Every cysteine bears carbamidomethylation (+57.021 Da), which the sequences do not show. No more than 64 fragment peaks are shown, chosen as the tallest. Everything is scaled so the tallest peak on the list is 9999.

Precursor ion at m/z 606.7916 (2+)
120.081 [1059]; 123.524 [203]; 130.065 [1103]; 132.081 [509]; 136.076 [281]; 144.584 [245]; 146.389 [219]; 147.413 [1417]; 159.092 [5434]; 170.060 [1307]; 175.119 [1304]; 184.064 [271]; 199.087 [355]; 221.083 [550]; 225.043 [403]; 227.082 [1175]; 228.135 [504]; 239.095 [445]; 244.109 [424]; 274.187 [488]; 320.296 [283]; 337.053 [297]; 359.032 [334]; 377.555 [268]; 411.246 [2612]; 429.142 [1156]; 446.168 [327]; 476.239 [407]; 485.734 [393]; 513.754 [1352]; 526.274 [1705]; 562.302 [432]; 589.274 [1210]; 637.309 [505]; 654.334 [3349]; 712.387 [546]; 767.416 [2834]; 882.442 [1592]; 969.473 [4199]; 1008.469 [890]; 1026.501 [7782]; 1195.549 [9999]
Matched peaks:
175.119: y(1) +R
274.187: y(2) +V
411.246: y(3) +H
526.274: y(4) +D
654.334: y(5) +Q
767.416: y(6) +L
882.442: y(7) +D
969.473: y(8) +S
1026.501: y(9) +G
513.754: y(9)^2+
244.109: b(2) +WG
446.168: b(4) +SD
637.309: y(5)-NH3
476.239: y(8)-H2O^2+
159.092: W immonium
Ranking:
1. WGSDLQDHVR 0.99
Modifications: none | Chemical formula: C52H77N17O17 | Calculated monoisotopic mass: 1211.5683 Da | Error: +0.3 ppm | Matched intensity: 57% | Bonds covered: 9 of 9 | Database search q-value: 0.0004 | Neutral mass: 1211.569 Da | Residues whose order the peaks leave open: none

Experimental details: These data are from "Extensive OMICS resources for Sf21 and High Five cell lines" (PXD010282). Species in the dataset: Spodoptera frugiperda and Trichoplusia ni. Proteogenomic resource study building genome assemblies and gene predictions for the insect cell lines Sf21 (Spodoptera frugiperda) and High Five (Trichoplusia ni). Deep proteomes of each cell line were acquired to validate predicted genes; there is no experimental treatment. The sample: strain: High Five; material: cells; extract: tryptic peptides, high pH reversed-phase prefractionated; method: MaxQuant Andromeda peak list, HCD FTMS. Digest: trypsin. Charge deconvolution was applied to those fragments whose charge was readable.